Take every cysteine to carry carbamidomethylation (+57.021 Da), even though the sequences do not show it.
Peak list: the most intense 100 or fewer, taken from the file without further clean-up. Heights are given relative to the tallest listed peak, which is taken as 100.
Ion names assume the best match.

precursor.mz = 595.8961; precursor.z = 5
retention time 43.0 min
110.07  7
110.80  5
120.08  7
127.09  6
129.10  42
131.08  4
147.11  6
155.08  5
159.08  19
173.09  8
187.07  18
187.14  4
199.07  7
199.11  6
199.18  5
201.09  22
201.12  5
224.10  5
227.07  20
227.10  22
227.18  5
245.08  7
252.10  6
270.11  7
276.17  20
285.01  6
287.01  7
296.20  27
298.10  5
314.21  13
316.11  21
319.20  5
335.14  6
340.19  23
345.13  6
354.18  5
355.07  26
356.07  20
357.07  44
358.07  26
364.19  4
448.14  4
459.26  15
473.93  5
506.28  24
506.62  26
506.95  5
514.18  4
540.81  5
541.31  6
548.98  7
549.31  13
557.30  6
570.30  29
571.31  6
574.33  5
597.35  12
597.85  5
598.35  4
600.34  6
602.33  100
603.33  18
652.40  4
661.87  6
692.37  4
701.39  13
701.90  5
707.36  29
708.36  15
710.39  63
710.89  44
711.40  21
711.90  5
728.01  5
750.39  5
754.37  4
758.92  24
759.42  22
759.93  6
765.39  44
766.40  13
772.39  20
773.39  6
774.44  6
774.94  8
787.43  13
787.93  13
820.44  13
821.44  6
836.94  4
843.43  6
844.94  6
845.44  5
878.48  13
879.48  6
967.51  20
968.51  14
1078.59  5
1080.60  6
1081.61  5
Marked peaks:
- 147.11: y1 +K
- 319.20: y3 +TA
- 570.30: y6 +GGH
- 707.36: y7 +H
- 354.18: y7^2
- 820.44: y8 +I
- 967.51: y9 +F
- 1080.60: y10 +L
- 540.81: y10^2
- 661.87: y12^2 +EL
- 710.39: y13^2 +P
- 473.93: y13^3
- 758.92: y14^2 +P
- 506.28: y14^3
- 787.43: y15^2 +G
- 844.94: y16^2 +D
- 557.30: b5
- 772.39: b7 +QS
- 843.43: b8 +A
- 129.10: y1-H2O
- 201.12: y2-NH3
- 701.39: y13-H2O^2
- 754.37: b7-H2O
- 270.11: internal DGP
- 298.10: internal GEE-H2O
- 316.11: internal GEE
- 340.19: internal PEL
- 600.34: internal PELLF
- 110.07: immonium H
- 120.08: immonium F
- 506.62: y14^3 13C
- 506.95: y14^3 13C2
- 541.31: y10^2 13C
- 708.36: y7 13C
- 710.89: y13^2 13C
- 711.40: y13^2 13C2
- 711.90: y13^2 13C3
- 759.42: y14^2 13C
- 759.93: y14^2 13C2
- 773.39: b7 13C
- 787.93: y15^2 13C
- 821.44: y8 13C
- 845.44: y16^2 13C
- 968.51: y9 13C
- 1081.61: y10 13C
Candidate: KIGEEQSAEDAEDGPPELLFIHGGHTAK
Certainty: secure, 99%
Also possible: none
PTMs: none | Molecular formula: C129H199N35O46 | Share of listed intensity explained: 48% | Backbone bonds with an ion: 15 of 27 | Source protein: Histone-binding protein RBBP7 (RBBP7, Q16576) | Order taken from the database: K1-E5, Q6-S7, E9-E12, E17-L18, G23-H25, T26-A27

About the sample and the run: The biological source of the sample is Homo sapiens. Precursors were fragmented using HCD.